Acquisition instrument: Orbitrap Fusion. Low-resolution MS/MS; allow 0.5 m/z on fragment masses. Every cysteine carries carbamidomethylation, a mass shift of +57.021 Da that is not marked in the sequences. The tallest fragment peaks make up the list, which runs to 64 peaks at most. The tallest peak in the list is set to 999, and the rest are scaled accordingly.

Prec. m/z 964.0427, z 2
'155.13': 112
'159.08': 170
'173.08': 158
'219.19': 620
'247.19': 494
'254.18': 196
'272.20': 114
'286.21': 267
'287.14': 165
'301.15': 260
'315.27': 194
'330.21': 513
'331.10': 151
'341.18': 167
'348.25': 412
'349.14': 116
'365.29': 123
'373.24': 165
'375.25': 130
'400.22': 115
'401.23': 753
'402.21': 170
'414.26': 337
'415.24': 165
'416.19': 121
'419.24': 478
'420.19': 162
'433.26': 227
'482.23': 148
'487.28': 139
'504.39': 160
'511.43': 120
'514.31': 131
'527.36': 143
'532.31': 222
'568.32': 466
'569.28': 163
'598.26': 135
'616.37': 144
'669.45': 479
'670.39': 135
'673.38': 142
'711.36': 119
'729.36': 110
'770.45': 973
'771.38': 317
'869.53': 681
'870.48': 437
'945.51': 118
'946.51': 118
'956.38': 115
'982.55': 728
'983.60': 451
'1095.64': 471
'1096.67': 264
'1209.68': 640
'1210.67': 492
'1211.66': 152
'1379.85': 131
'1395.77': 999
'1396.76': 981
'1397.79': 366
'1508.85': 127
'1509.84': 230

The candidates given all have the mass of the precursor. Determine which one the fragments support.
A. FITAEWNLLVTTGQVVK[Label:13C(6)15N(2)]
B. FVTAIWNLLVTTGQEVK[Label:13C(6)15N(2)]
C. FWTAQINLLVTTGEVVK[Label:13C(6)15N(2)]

Option B: FVTAIWNLLVTTGQEVK[Label:13C(6)15N(2)]. Matched fragment ions of the b and y series: 4 for A, 17 for B and 4 for C.

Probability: 99%
Assigned peaks: y1 at 155.13, imm. W at 159.08, a2 at 219.19, b2 at 247.19, y2 at 254.18, b3-H2O at 330.21, b3 at 348.25, y3-H2O at 365.29, b4-H2O at 401.23, b4-H2O 13C at 402.21, b4 at 419.24, b4 13C at 420.19, a5 at 504.39, y4 at 511.43, b5-H2O at 514.31, b5 at 532.31, y5 at 568.32, y5 13C at 569.28, y6 at 669.45, y6 13C at 670.39, y7 at 770.45, y7 13C at 771.38, y8 at 869.53, y8 13C at 870.48, b8 at 945.51, y9 at 982.55, y9 13C at 983.60, y10 at 1095.64, y10 13C at 1096.67, y11 at 1209.68, y11 13C at 1210.67, y12 at 1395.77, y12 13C at 1396.76, y13 at 1508.85